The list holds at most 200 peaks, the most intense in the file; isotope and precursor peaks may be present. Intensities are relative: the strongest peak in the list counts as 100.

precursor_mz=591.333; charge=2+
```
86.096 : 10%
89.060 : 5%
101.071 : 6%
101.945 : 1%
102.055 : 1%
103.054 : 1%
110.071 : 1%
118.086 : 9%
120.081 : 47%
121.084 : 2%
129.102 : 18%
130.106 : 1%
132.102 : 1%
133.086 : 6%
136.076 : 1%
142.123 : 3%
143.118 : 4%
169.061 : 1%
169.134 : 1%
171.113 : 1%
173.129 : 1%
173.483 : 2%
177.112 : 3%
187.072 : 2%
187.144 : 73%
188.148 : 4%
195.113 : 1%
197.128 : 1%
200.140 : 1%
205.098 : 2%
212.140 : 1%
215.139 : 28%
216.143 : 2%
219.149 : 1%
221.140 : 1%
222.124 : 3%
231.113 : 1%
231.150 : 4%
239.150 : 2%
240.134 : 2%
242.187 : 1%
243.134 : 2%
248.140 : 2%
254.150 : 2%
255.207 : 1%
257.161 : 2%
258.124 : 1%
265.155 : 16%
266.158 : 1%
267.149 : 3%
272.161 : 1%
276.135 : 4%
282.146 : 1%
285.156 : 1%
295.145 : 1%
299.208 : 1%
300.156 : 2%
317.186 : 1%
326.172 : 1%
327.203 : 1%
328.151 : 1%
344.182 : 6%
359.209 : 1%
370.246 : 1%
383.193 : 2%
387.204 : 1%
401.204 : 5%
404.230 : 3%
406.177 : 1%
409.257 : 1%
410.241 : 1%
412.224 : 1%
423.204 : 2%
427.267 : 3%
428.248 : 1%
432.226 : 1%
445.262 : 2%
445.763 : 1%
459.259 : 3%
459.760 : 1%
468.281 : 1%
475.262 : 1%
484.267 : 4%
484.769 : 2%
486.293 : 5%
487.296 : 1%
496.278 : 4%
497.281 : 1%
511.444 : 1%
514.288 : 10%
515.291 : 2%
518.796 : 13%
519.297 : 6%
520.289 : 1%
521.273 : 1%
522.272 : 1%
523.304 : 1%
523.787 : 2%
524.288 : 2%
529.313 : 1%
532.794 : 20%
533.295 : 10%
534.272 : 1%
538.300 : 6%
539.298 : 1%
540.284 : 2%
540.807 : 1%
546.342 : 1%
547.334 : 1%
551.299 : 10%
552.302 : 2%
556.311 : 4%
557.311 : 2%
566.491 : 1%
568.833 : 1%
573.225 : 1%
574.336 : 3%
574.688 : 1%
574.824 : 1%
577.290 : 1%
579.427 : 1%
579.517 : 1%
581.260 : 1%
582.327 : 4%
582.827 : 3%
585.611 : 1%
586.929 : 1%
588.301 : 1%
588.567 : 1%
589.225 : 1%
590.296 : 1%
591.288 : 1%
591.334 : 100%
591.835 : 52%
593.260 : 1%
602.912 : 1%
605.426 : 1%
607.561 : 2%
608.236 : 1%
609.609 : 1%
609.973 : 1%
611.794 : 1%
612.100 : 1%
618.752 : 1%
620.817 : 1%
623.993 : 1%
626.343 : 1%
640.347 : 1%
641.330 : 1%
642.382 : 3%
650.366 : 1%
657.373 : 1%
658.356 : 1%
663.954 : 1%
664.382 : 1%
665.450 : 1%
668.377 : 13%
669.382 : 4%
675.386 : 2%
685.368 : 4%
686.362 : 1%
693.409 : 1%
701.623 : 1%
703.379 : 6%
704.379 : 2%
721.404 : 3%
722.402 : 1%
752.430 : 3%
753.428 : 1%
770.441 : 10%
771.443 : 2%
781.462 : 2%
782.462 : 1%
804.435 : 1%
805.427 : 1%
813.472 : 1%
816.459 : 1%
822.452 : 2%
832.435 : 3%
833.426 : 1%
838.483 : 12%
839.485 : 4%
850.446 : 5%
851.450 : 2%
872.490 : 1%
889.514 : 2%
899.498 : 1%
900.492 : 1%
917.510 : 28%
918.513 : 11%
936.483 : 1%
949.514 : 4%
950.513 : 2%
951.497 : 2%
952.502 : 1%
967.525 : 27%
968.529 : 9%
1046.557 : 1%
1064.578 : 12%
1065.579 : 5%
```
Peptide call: TLEGIKQFFV [99%]
PTMs: none; Cleavages seen: 9 of 9; Protein: Eukaryotic initiation factor 4A-III (EIF4A3, P38919); Residues: 247-256; Residues whose order the peaks leave open: none
Assigned peaks: y1+ +V (118.086); y2+ +F (265.155); y3+ +F (412.224); y4+ +Q (540.284); y5+ +K (668.377); y6+ +I (781.462); y7+ +G (838.483); y8+ +E (967.525); y8++ (484.267); y9++ +L (540.807); b2+ +TL (215.139); b3+ +E (344.182); b4+ +G (401.204); b5+ +I (514.288); b6+ +K (642.382); b7+ +Q (770.441); b8+ +F (917.510); b8++ (459.259); b9+ +F (1064.578); b9++ (532.794); y4-H2O+ (522.272); y8-H2O+ (949.514); y8-H2O++ (475.262); b2-H2O+ (197.128); b3-H2O+ (326.172); b4-H2O+ (383.193); b5-H2O+ (496.278); b7-H2O+ (752.430); b8-H2O+ (899.498); b9-H2O++ (523.787); a2+ (187.144); a5+ (486.293); a8+ (889.514); prec-H2O++ (582.327); prec++ (591.334); GI-CO internal (143.118); EG-H2O internal (169.061); GI internal (171.113); EG internal (187.072); IK internal (242.187); LE internal (243.134); QF-CO internal (248.140); KQ internal (257.161); FF-CO internal (267.149); QF internal (276.135); LEG-H2O internal (282.146); FF internal (295.145); GIK internal (299.208); LEG internal (300.156); IKQ internal (370.246); KQF internal (404.230); QFF internal (423.204); GIKQ internal (427.267); EGIK internal (428.248); KQFF internal (551.299); immonium L/I (86.096); immonium Q (101.071); immonium E (102.055); immonium F (120.081); immonium F M+1 (121.084); a2+ M+1 (188.148); b2+ M+1 (216.143); y2+ M+1 (266.158); b8++ M+1 (459.760); y8++ M+1 (484.769); a5+ M+1 (487.296); b5-H2O+ M+1 (497.281); b5+ M+1 (515.291); b9-H2O++ M+1 (524.288); b9++ M+1 (533.295); KQFF internal M+1 (552.302); prec-H2O++ M+1 (582.827); prec++ M+1 (591.835); y5+ M+1 (669.382); b7-H2O+ M+1 (753.428); b7+ M+1 (771.443); y6+ M+1 (782.462); y7+ M+1 (839.485); b8+ M+1 (918.513); y8-H2O+ M+1 (950.513); y8+ M+1 (968.529); b9+ M+1 (1065.579)

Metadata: organism=Homo sapiens. Sample conditions: run type: fraction series; strain: SK-N-MC expressing HLA-A*02:01; material: cells; health: Ewing sarcoma; treatment: interferon gamma; dose: 100 IU/mL; time: 24 h; extract: HLA class I peptides (bb7.2 immunoprecipitation); fraction: 4. There was no protease digestion in this experiment. The measurements used Orbitrap Fusion as the mass spectrometer and HCD for fragmentation.